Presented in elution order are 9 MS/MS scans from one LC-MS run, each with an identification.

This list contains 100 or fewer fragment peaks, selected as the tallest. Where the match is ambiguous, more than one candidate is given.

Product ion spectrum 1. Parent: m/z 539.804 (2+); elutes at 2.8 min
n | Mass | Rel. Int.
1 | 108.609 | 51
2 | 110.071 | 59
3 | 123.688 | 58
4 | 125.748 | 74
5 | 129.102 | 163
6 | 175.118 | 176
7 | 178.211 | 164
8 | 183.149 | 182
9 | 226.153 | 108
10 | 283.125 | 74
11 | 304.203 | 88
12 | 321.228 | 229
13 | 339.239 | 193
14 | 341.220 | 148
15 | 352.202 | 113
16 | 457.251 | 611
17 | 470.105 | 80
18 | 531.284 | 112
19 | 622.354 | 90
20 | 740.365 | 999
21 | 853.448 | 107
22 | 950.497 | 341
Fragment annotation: 175.118 y1, 226.153 b2, 321.228 b3-H2O, 339.239 b3, 457.251 y4, 531.284 precursor-NH3 2+, 622.354 b6, 740.365 y7, 853.448 y8, 950.497 y9
Sequences that fit:
* KPLPADPQGR | 0.99
Chemical formula: C47H79N15O14
Bond coverage: 5 of 9
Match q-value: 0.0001

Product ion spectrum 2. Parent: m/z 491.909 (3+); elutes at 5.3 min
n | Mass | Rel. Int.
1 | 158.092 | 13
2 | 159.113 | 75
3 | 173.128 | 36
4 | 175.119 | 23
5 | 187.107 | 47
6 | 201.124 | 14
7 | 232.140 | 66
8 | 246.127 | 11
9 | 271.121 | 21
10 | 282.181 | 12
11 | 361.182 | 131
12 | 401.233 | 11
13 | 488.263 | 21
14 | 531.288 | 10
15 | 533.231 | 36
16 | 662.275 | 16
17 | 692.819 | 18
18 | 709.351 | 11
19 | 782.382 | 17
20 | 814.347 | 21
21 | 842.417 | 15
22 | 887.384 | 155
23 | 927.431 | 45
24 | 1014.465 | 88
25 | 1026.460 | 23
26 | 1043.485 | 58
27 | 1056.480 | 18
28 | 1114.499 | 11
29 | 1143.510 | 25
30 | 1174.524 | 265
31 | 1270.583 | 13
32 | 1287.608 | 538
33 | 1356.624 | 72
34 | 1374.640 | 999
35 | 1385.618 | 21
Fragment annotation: 158.092 y1-NH3, 159.113 a2, 173.128 internal SL-CO, 175.119 y1, 187.107 b2, 201.124 internal SL, 232.140 y2, 282.181 b3-H2O, 361.182 y3, 401.233 internal LMR, 488.263 internal SLMR, 533.231 y5, 662.275 y6, 887.384 y8, 1026.460 y9-NH3, 1043.485 y9, 1174.524 y10, 1270.583 y11-NH3, 1287.608 y11, 1356.624 y12-H2O, 1374.640 y12
Sequences that fit:
* VSLMRPQEGDEGR | 0.99
Chemical formula: C59H100N20O22S
Bond coverage: 10 of 12
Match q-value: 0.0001

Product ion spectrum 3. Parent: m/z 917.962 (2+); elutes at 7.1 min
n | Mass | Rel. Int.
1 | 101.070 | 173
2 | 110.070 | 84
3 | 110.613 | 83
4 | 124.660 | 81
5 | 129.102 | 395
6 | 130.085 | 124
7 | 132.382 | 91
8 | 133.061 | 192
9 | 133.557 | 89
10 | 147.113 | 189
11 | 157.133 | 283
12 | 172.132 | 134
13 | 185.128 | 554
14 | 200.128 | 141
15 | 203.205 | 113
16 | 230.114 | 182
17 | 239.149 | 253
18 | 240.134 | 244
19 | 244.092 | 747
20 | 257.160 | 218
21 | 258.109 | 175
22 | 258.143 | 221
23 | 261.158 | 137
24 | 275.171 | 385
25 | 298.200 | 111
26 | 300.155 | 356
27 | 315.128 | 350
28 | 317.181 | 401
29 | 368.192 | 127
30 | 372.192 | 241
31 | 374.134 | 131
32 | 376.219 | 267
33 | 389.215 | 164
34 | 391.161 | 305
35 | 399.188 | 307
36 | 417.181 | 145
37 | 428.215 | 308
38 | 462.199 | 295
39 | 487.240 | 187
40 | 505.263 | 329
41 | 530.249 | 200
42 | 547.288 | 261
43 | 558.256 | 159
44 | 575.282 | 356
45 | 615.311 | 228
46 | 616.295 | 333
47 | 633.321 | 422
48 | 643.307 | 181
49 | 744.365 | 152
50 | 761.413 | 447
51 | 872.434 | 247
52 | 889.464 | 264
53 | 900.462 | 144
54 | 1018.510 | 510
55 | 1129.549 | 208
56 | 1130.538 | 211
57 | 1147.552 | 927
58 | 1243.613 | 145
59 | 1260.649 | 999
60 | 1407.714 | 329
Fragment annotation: 101.070 immonium Q, 129.102 y1-H2O, 130.085 y1-NH3, 147.113 y1, 157.133 a2, 185.128 b2, 230.114 internal TQ, 244.092 internal DQ, 257.160 y2-H2O, 258.109 internal EQ, 258.143 y2-NH3, 261.158 internal FL, 275.171 y2, 300.155 b3, 315.128 internal ADQ, 376.219 y3, 389.215 internal QFL, 391.161 internal DQF, 428.215 b4, 462.199 internal ADQF, 505.263 y4, 547.288 a5, 558.256 b5-NH3, 575.282 b5, 615.311 y5-H2O, 616.295 y5-NH3, 633.321 y5, 761.413 y6, 872.434 y7-NH3, 889.464 y7, 1018.510 y8, 1129.549 y9-H2O, 1130.538 y9-NH3, 1147.552 y9, 1243.613 y10-NH3, 1260.649 y10, 1407.714 y11
Sequences that fit:
* LADQFLEEQKQETQK | 0.99
Chemical formula: C79H127N21O29
Bond coverage: 13 of 14
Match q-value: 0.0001

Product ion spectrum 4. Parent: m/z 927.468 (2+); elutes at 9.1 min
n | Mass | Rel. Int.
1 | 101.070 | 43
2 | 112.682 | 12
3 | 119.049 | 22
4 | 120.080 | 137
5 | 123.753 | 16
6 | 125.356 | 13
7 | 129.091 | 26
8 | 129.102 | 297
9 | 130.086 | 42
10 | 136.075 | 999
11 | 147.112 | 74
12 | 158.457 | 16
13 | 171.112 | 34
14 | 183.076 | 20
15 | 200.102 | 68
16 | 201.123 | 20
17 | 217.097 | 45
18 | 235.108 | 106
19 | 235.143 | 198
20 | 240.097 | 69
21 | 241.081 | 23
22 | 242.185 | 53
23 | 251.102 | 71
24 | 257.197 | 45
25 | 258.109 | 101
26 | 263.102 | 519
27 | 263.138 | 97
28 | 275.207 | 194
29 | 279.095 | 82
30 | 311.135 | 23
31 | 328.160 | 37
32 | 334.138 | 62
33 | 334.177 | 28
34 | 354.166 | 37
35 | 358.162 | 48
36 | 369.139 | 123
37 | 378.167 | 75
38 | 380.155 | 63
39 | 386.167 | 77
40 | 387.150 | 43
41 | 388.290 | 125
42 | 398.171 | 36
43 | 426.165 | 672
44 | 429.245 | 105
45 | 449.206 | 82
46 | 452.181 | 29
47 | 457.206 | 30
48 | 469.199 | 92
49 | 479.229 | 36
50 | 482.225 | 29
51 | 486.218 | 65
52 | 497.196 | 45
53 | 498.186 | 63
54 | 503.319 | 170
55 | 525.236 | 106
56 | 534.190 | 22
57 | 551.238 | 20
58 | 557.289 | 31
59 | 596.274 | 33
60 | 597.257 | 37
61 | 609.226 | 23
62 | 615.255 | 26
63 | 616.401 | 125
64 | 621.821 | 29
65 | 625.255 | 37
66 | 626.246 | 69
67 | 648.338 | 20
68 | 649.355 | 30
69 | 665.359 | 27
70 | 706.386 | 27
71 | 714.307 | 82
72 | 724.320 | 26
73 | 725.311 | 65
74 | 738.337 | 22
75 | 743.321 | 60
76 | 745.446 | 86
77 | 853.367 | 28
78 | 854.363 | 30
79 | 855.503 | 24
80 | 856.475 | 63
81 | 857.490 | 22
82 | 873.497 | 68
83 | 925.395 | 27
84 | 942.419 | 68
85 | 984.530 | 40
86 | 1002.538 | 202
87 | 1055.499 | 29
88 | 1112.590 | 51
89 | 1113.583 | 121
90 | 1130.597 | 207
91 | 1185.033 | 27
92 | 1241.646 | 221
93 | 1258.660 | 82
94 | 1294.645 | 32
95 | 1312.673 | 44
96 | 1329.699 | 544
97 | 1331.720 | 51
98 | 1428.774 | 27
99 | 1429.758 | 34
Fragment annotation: 101.070 immonium Q, 120.080 immonium F, 129.102 y1-H2O, 130.086 y1-NH3, 136.075 immonium Y, 147.112 y1, 171.112 internal VA, 200.102 internal AQ, 235.108 a2, 235.143 internal YV-CO, 240.097 internal QE-H2O, 242.185 internal IK, 251.102 internal DY-CO, 257.197 y2-H2O, 258.109 internal QE, 263.102 b2, 263.138 internal YV, 275.207 y2, 279.095 internal DY, 328.160 internal AQQ, 334.177 internal YVA, 358.162 internal ELD, 369.139 internal EQE-H2O, 378.167 internal DYV, 386.167 internal QQE, 387.150 internal EQE, 388.290 y3, 398.171 a3, 426.165 b3, 457.206 internal AQQE, 486.218 internal QELD, 503.319 y4, 525.236 b4, 557.289 y9-NH3 2+, 596.274 b5, 616.401 y5, 665.359 y11 2+, 724.320 b6, 745.446 y6, 855.503 y7-H2O, 856.475 y7-NH3, 873.497 y7, 984.530 y8-H2O, 1002.538 y8, 1112.590 y9-H2O, 1113.583 y9-NH3, 1130.597 y9, 1241.646 y10-NH3, 1258.660 y10, 1312.673 y11-NH3, 1329.699 y11, 1428.774 y12
Sequences that fit:
* FDYVAQQEQELDIKK | 0.99
Chemical formula: C83H128N20O28
Bond coverage: 13 of 14
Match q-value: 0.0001

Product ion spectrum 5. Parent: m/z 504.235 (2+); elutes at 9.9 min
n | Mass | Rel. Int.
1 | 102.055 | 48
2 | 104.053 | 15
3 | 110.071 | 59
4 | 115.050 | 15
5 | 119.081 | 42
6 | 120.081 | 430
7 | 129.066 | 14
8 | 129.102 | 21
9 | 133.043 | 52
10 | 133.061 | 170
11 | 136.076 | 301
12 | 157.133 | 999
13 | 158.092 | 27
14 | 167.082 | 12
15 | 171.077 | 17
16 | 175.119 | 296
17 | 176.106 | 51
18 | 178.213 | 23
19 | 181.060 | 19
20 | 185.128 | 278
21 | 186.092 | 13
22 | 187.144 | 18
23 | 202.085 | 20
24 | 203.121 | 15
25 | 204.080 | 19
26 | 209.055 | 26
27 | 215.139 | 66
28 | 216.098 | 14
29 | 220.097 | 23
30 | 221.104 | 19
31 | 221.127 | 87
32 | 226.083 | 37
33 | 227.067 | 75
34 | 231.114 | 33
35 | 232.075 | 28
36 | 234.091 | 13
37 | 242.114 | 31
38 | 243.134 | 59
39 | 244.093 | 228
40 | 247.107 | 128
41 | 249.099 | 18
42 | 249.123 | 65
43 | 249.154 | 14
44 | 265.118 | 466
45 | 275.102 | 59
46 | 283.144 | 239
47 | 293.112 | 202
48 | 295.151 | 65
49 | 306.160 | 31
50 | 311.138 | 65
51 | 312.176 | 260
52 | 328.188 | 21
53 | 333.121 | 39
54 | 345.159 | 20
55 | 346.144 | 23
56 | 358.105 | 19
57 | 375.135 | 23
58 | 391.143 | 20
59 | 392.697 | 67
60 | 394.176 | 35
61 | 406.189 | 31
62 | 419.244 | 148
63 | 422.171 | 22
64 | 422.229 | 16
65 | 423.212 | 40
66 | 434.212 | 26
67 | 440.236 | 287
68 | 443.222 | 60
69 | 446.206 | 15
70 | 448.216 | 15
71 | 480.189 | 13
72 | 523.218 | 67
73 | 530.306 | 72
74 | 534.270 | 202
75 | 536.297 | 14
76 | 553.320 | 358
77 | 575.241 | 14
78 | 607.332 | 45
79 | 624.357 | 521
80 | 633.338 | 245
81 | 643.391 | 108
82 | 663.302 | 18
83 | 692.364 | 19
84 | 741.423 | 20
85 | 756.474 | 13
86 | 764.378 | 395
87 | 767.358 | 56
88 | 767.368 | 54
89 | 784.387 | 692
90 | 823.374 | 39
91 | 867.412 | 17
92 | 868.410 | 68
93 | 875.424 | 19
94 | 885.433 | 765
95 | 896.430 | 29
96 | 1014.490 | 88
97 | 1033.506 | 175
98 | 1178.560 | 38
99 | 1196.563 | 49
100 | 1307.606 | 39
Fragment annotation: 104.053 immonium M, 158.092 y1-NH3, 175.119 y1, 216.098 a2, 226.083 b2-H2O, 227.067 b2-NH3, 244.093 b2, 306.160 y2, 358.105 b3-NH3, 375.135 b3, 419.244 y3, 534.270 y4, 633.338 y5, 764.378 y6
Sequences that fit:
* DQMVDIMR | 0.99
Chemical formula: C40H70N12O14S2
Bond coverage: 6 of 7
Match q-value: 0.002

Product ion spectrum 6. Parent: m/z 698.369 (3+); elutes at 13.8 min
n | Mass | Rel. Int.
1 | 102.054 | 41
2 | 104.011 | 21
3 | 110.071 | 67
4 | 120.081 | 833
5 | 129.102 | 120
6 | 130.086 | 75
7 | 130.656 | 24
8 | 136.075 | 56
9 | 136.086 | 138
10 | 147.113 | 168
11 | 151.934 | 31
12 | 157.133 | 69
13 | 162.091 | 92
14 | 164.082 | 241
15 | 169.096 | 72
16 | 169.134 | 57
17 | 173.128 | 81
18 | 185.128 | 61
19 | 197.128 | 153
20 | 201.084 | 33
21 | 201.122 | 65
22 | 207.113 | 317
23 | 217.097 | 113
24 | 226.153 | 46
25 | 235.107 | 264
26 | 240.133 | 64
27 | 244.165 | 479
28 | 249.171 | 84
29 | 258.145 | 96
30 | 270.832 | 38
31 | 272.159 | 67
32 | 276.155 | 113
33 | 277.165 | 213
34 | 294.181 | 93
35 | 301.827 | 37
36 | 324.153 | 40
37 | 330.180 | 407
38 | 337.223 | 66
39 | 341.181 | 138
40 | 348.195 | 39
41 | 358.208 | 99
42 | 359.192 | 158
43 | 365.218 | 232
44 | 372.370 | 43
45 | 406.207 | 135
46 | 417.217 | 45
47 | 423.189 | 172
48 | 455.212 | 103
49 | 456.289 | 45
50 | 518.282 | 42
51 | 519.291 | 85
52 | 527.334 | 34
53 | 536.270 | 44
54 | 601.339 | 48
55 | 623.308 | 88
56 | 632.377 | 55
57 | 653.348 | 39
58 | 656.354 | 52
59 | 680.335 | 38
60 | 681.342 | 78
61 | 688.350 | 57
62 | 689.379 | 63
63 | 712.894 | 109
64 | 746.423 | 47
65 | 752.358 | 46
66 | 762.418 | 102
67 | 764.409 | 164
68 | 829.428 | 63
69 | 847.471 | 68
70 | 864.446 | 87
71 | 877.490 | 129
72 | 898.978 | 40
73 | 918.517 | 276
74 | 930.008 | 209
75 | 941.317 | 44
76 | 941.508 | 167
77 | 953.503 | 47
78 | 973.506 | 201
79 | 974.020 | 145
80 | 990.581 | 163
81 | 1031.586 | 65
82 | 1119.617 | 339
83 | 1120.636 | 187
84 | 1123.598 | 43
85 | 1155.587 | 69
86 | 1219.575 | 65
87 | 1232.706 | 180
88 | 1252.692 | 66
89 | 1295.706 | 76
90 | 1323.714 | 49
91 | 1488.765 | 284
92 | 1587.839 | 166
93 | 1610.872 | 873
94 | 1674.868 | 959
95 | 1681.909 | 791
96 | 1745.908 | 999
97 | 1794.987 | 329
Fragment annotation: 102.054 immonium E, 120.081 immonium F, 129.102 y1-H2O, 130.086 y1-NH3, 147.113 y1, 157.133 internal LA-CO, 173.128 internal SL-CO, 185.128 internal LA, 201.122 internal SL, 207.113 a2, 217.097 b2-H2O, 235.107 b2, 258.145 y2-H2O, 272.159 internal SLA, 276.155 y2, 330.180 b3-H2O, 348.195 b3, 359.192 y3-CH4SO, 423.189 y3, 456.289 internal SVLR, 536.270 y4, 623.308 y5, 688.350 y11 2+, 752.358 y6, 829.428 y14-NH3 2+, 864.446 y15-H2O 2+, 930.008 y16 2+, 973.506 y17 2+, 1155.587 y10-CH4SO, 1219.575 y10, 1488.765 y12, 1587.839 y13, 1610.872 y14-CH4SO, 1674.868 y14, 1681.909 y15-CH4SO, 1745.908 y15, 1794.987 y16-CH4SO
Sequences that fit:
* FSLASVLRPLQEESIM[Oxidation]EK | 0.99
Chemical formula: C92H153N23O30S
Bond coverage: 14 of 17
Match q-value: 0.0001

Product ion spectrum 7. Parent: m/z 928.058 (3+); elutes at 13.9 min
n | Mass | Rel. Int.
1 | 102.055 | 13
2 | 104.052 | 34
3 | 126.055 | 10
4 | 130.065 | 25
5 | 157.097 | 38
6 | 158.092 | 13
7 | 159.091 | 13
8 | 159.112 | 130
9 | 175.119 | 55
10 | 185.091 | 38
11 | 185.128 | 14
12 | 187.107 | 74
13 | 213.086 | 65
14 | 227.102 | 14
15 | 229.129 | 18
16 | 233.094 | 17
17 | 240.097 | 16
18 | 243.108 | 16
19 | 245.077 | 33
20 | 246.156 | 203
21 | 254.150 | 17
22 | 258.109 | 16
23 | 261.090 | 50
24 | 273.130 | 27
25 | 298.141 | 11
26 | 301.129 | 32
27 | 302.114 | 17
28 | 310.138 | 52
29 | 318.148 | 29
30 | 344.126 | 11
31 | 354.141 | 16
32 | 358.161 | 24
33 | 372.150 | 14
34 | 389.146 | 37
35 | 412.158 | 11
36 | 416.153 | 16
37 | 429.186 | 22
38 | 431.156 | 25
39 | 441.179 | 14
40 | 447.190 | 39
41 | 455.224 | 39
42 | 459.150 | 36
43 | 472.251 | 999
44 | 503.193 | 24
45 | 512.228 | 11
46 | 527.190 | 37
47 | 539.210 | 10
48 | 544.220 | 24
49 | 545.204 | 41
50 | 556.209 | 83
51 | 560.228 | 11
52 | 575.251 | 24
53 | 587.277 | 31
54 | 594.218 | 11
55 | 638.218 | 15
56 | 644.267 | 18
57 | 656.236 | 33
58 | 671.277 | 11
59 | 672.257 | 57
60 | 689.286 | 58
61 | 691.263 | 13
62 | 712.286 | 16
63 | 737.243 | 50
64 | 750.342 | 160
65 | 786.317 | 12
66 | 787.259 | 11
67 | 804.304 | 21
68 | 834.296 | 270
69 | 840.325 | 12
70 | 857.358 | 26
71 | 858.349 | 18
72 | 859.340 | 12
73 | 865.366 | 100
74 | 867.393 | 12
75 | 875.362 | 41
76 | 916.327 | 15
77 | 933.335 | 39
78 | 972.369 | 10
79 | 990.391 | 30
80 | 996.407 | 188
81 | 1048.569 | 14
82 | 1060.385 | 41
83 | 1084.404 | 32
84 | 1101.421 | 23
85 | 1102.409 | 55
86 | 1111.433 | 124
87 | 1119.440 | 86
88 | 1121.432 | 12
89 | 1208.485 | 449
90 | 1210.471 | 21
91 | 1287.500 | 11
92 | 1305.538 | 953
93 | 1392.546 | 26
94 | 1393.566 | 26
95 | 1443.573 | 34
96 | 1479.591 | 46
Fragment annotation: 102.055 immonium E, 104.052 immonium M, 157.097 internal SP-CO, 158.092 y1-NH3, 159.091 immonium W, 159.112 a2, 175.119 y1, 185.091 internal SP, 185.128 internal LA, 187.107 b2, 213.086 internal PD, 227.102 internal PE, 229.129 y2-NH3, 233.094 internal ME-CO, 240.097 internal EQ-H2O, 243.108 internal QN, 245.077 internal DE, 246.156 y2, 258.109 internal EQ, 261.090 internal ME, 298.141 internal PEA, 301.129 internal NW, 302.114 internal WD, 310.138 internal PPD, 318.148 b3, 344.126 internal PDM, 354.141 internal EQN-H2O, 358.161 internal DEL, 372.150 internal EQN, 389.146 internal MEQ, 416.153 internal NWD, 429.186 internal QNW, 431.156 internal WDE, 441.179 internal PPDM, 447.190 b4, 455.224 y4-NH3, 459.150 internal PDMD, 472.251 y4, 503.193 internal MEQN, 556.209 internal PPDMD, 575.251 b5, 587.277 y5, 644.267 y11-H2O 2+, 671.277 b6-H2O, 689.286 b6, 737.243 internal PDMDYD, 750.342 y6, 857.358 b7-H2O, 858.349 b7-NH3, 865.366 y7, 875.362 b7, 990.391 b8, 996.407 y8, 1101.421 b9-H2O, 1102.409 b9-NH3, 1111.433 y9, 1119.440 b9, 1208.485 y10, 1305.538 y11, 1479.591 y13
Sequences that fit:
* SVMEQNWDELASSPPDMDYDPEAR | 0.99
Chemical formula: C117H172N30O45S2
Bond coverage: 19 of 23
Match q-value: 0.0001

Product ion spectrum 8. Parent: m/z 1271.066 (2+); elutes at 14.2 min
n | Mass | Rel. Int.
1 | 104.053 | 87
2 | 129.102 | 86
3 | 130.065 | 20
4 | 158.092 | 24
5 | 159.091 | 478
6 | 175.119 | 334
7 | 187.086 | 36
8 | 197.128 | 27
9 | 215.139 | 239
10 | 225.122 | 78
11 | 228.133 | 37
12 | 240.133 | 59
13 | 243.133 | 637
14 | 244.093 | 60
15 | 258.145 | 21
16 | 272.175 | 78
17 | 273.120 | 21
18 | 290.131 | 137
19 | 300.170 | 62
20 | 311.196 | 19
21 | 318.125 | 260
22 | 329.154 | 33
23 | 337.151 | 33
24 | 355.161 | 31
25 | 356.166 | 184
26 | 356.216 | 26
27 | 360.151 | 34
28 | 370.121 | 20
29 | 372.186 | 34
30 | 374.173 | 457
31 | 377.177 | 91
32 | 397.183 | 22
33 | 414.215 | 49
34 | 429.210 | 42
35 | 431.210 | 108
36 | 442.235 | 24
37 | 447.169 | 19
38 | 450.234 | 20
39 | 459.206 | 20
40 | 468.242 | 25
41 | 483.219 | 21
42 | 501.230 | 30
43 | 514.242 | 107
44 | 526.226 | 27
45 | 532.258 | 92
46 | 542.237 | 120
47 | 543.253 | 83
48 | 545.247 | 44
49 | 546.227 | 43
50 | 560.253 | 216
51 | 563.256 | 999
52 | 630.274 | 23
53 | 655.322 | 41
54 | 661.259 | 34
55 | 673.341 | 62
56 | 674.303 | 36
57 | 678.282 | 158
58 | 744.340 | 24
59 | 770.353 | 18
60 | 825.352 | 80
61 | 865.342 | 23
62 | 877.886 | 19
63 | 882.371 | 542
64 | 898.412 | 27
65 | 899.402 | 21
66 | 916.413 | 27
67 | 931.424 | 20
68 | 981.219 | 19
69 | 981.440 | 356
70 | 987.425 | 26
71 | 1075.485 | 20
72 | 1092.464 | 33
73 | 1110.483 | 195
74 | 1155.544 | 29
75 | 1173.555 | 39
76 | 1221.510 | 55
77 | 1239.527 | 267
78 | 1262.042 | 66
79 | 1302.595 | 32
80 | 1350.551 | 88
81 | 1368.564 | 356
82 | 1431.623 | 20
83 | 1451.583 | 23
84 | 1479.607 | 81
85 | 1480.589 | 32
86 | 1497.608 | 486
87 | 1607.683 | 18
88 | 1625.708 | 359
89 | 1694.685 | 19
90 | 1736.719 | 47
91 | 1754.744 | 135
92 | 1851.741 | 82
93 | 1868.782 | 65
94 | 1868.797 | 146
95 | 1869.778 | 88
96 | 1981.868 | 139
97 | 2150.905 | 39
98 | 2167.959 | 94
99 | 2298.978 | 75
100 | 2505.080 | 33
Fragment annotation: 104.053 immonium M, 158.092 y1-NH3, 159.091 immonium W, 175.119 y1, 215.139 a2, 225.122 b2-H2O, 228.133 internal LN, 240.133 internal EK-H2O, 243.133 b2, 244.093 internal NE, 258.145 internal EK, 272.175 internal WL-CO, 273.120 y2-NH3, 290.131 internal MW-CO, 300.170 internal WL, 318.125 internal MW, 356.166 b3-H2O, 360.151 y3-NH3, 372.186 internal NEK, 374.173 b3, 377.177 y3, 414.215 internal WLN, 431.210 internal LMW, 501.230 internal NEKE, 532.258 a4, 542.237 b4-H2O, 543.253 internal WLNE, 545.247 y4-H2O, 546.227 y4-NH3, 560.253 b4, 563.256 y4, 655.322 b5-H2O, 661.259 y5-NH3, 673.341 b5, 678.282 y5, 770.353 b6-NH3, 825.352 y6, 865.342 y7-NH3, 877.886 y14 2+, 882.371 y7, 898.412 b7-H2O, 899.402 b7-NH3, 916.413 b7, 981.440 y8, 1075.485 y17-H2O 2+, 1092.464 y9-H2O, 1110.483 y9, 1155.544 b9-H2O, 1173.555 b9, 1221.510 y10-H2O, 1239.527 y10, 1262.042 precursor-H2O 2+, 1302.595 b10, 1350.551 y11-H2O, 1368.564 y11, 1431.623 b11, 1479.607 y12-H2O, 1480.589 y12-NH3, 1497.608 y12, 1607.683 y13-H2O, 1625.708 y13, 1736.719 y14-H2O, 1754.744 y14, 1851.741 y15-NH3, 1868.797 y15, 1981.868 y16, 2150.905 y17-NH3, 2167.959 y17, 2298.978 y18
Sequences that fit:
* ELMWLNEKEEEEVGFDWSDR | 0.99
Chemical formula: C112H161N27O39S
Bond coverage: 17 of 19
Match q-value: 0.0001

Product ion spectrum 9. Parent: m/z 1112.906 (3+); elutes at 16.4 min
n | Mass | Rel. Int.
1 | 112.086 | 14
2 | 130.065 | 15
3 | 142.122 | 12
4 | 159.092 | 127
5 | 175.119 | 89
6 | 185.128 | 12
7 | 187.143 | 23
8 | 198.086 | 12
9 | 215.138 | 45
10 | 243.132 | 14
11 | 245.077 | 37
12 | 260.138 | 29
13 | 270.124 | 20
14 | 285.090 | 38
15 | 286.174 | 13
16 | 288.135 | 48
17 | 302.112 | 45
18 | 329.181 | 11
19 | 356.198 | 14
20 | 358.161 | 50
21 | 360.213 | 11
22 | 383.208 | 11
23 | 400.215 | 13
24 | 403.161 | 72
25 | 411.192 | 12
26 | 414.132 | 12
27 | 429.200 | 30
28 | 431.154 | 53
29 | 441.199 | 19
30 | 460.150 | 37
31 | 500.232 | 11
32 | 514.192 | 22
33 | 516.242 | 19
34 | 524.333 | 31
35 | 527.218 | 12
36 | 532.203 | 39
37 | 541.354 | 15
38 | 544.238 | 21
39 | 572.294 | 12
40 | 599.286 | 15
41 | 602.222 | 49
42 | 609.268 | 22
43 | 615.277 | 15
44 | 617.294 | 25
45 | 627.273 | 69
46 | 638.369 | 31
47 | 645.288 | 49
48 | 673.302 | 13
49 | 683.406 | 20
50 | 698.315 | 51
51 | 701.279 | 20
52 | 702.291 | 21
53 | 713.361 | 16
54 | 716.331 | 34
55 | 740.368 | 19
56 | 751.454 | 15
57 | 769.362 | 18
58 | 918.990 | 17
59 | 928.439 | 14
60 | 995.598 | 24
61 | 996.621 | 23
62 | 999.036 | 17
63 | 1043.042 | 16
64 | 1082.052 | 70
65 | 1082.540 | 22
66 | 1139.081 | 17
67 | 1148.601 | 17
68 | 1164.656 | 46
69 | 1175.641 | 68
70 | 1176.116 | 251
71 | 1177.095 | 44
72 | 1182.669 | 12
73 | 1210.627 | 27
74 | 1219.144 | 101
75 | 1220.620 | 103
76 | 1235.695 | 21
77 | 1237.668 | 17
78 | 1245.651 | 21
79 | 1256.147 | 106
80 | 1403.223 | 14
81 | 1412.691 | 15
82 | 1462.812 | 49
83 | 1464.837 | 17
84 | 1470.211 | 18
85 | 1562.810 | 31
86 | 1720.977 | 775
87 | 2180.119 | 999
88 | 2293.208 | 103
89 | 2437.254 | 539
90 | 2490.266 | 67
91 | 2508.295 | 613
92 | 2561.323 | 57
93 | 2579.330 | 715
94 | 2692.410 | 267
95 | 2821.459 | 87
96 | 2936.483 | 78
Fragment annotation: 112.086 immonium R-NH3, 159.092 immonium W, 175.119 y1, 185.128 internal LA, 187.143 a2, 215.138 b2, 243.132 internal EL, 245.077 internal DE, 260.138 internal TW-CO, 270.124 internal TW-H2O, 288.135 internal TW, 302.112 internal WD, 329.181 internal ASGL, 358.161 internal DEL, 383.208 b3-H2O, 403.161 internal TWD, 429.200 internal DELA, 431.154 internal WDE, 460.150 internal PSC[Carbamidomethyl]D, 516.242 b4, 524.333 y4-NH3, 532.203 internal TWDE, 541.354 y4, 544.238 internal WDEL, 602.222 internal PSC[Carbamidomethyl]DAA, 617.294 a5, 627.273 b5-H2O, 638.369 y5-NH3, 645.288 b5, 683.406 y12 2+, 740.368 b6-H2O, 751.454 y6-NH3, 995.598 y8, 1082.052 y20-NH3 2+, 1164.656 y10-NH3, 1210.627 y23-NH3 2+, 1219.144 y23 2+, 1235.695 y11-NH3, 1245.651 y24-H2O 2+, 1462.812 y13-NH3, 1720.977 y16, 2180.119 y20, 2293.208 y21, 2437.254 y23, 2490.266 y24-H2O, 2508.295 y24, 2561.323 y25-H2O, 2579.330 y25, 2692.410 y26, 2821.459 y27, 2936.483 y28
Sequences that fit:
* ITWDELAASGLPSC[Carbamidomethyl]DAAVNLAGENILNPLRR | 0.99
Chemical formula: C144H234N42O47S
Bond coverage: 14 of 30
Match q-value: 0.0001

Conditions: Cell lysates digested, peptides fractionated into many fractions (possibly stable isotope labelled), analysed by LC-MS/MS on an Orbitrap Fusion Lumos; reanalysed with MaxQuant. Sample conditions: material: cells. Digestion was done with trypsin. Acquisition instrument: Orbitrap Fusion Lumos.